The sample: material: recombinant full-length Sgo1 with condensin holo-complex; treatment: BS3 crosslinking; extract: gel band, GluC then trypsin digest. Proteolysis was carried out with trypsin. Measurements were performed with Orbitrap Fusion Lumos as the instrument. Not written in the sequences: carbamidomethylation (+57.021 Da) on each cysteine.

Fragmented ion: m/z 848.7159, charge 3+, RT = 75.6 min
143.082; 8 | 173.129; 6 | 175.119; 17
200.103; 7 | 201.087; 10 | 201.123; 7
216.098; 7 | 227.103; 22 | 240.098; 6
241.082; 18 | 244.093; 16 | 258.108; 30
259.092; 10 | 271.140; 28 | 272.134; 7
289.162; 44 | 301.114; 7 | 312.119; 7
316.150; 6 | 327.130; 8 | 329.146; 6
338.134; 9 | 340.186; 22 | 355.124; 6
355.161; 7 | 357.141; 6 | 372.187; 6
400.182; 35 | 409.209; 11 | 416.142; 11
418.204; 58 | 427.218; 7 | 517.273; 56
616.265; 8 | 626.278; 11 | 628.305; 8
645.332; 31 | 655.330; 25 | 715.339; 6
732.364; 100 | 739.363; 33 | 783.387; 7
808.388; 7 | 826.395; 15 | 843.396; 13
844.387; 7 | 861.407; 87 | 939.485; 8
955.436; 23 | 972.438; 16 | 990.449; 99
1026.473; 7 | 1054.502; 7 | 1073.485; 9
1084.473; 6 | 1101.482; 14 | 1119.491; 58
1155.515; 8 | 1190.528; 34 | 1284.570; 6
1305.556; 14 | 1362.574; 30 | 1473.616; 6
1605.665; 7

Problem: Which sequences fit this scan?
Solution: AAQEPELSLDQGDAEEESQVENR
Estimated confidence: 99%

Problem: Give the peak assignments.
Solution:
b2	143.082
int(LS-28)	173.129
y1	175.119
int(AQ)	200.103
int(AE)	201.087
int(LS)	201.123
int(SQ)	216.098
int(EP)	227.103
int(QE-18)	240.098
int(EE-18)	241.082
int(DQ)	244.093
int(QE)	258.108
int(EE)	259.092
b3	271.140
y2-17	272.134
y2	289.162
int(DQG)	301.114
int(SLD)	316.150
int(AQE)	329.146
int(PEL)	340.186
int(QEP)	355.161
a4	372.187
b4	400.182
int(DQGD)	416.142
y3	418.204
int(PELS)	427.218
y4	517.273
b6	626.278
y5-17	628.305
y5	645.332
int(PELSLD)	655.330
y6-17	715.339
y6	732.364
b7	739.363
b8-18	808.388
b8	826.395
y7-18	843.396
y7-17	844.387
y7	861.407
b9	939.485
y8-18	972.438
y8	990.449
b10	1054.502
y9-18	1101.482
y9	1119.491
y10	1190.528
y11	1305.556
y12	1362.574
y13-17	1473.616
y14	1605.665

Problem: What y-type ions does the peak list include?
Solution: y1, y2, y3, y4, y5, y6, y7, y8, y9, y10, y11, y12 and y14.

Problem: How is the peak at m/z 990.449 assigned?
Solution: The peak at m/z 990.449 is y8: the last 8 residues (EESQVENR), charge 1+.

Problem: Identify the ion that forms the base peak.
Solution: m/z: 732.364 | Ion: y6 | Description: the last 6 residues (SQVENR), charge 1+

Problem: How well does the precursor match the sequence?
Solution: The calculated value is m/z 848.7159, and the resulting error is 0.0 ppm.